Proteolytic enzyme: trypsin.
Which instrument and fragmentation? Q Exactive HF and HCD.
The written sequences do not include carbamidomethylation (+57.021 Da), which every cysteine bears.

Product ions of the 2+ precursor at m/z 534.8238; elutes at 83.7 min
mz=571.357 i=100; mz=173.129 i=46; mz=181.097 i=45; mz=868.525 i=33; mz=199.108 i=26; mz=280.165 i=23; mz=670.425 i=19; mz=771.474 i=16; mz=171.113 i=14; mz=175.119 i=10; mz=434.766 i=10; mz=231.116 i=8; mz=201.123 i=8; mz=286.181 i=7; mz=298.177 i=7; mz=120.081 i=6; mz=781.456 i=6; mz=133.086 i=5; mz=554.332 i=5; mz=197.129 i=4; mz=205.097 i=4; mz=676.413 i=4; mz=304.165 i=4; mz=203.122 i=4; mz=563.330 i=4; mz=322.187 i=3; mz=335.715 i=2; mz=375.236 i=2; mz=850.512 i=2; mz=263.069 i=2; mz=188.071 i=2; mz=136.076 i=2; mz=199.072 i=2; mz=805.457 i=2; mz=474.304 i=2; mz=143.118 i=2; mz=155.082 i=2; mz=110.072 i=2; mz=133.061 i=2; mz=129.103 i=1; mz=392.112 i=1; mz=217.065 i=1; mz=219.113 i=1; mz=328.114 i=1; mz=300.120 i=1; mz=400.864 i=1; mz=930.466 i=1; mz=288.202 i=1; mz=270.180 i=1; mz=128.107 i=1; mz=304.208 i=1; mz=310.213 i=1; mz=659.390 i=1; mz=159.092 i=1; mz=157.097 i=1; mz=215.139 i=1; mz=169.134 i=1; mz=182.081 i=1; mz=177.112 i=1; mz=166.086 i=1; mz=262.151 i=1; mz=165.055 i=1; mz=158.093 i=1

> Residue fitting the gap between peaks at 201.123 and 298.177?
The gap comes to 97.054. The residue that fits is proline (P), residue mass 97.053.

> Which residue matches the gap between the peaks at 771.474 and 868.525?
The two peaks differ by 97.051; this matches proline (P), residue mass 97.053.

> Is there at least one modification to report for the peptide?
No.

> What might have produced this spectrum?
SLPTVPVLSR [firm]

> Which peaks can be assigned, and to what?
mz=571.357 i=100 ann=y5; mz=173.129 i=46 ann=a2; mz=181.097 i=45 ann=internal-PT-H2O; mz=868.525 i=33 ann=y8; mz=199.108 i=26 ann=internal-PT; mz=280.165 i=23 ann=b3-H2O; mz=670.425 i=19 ann=y6; mz=771.474 i=16 ann=y7; mz=171.113 i=14 ann=internal-PT-CO; mz=175.119 i=10 ann=y1; mz=434.766 i=10 ann=y8²⁺; mz=231.116 i=8 ann=unassigned; mz=201.123 i=8 ann=b2; mz=286.181 i=7 ann=y5²⁺; mz=298.177 i=7 ann=b3; mz=120.081 i=6 ann=unassigned; mz=781.456 i=6 ann=unassigned; mz=133.086 i=5 ann=unassigned; mz=554.332 i=5 ann=y5-NH3; mz=197.129 i=4 ann=internal-VP; mz=205.097 i=4 ann=unassigned; mz=676.413 i=4 ann=unassigned; mz=304.165 i=4 ann=unassigned; mz=203.122 i=4 ann=unassigned; mz=563.330 i=4 ann=unassigned; mz=322.187 i=3 ann=unassigned; mz=335.715 i=2 ann=y6²⁺; mz=375.236 i=2 ann=y3; mz=850.512 i=2 ann=y8-H2O; mz=263.069 i=2 ann=unassigned; mz=188.071 i=2 ann=unassigned; mz=136.076 i=2 ann=unassigned; mz=199.072 i=2 ann=unassigned; mz=805.457 i=2 ann=unassigned; mz=474.304 i=2 ann=y4; mz=143.118 i=2 ann=unassigned; mz=155.082 i=2 ann=unassigned; mz=110.072 i=2 ann=unassigned; mz=133.061 i=2 ann=unassigned; mz=129.103 i=1 ann=unassigned; mz=392.112 i=1 ann=unassigned; mz=217.065 i=1 ann=unassigned; mz=219.113 i=1 ann=unassigned; mz=328.114 i=1 ann=unassigned; mz=300.120 i=1 ann=unassigned; mz=400.864 i=1 ann=unassigned; mz=930.466 i=1 ann=unassigned; mz=288.202 i=1 ann=unassigned; mz=270.180 i=1 ann=a3; mz=128.107 i=1 ann=unassigned; mz=304.208 i=1 ann=unassigned; mz=310.213 i=1 ann=internal-PVL; mz=659.390 i=1 ann=unassigned; mz=159.092 i=1 ann=unassigned; mz=157.097 i=1 ann=unassigned; mz=215.139 i=1 ann=unassigned; mz=169.134 i=1 ann=internal-VP-CO; mz=182.081 i=1 ann=unassigned; mz=177.112 i=1 ann=unassigned; mz=166.086 i=1 ann=unassigned; mz=262.151 i=1 ann=y2; mz=165.055 i=1 ann=unassigned; mz=158.093 i=1 ann=y1-NH3

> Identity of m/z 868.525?
m/z 868.525 is y8: the last 8 residues (PTVPVLSR), charge 1+.

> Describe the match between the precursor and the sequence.
Expected m/z 534.8242; deviation -0.8 ppm.

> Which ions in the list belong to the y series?
y1, y2, y3, y4, y5, y6, y7 and y8.

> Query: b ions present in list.
b2 and b3.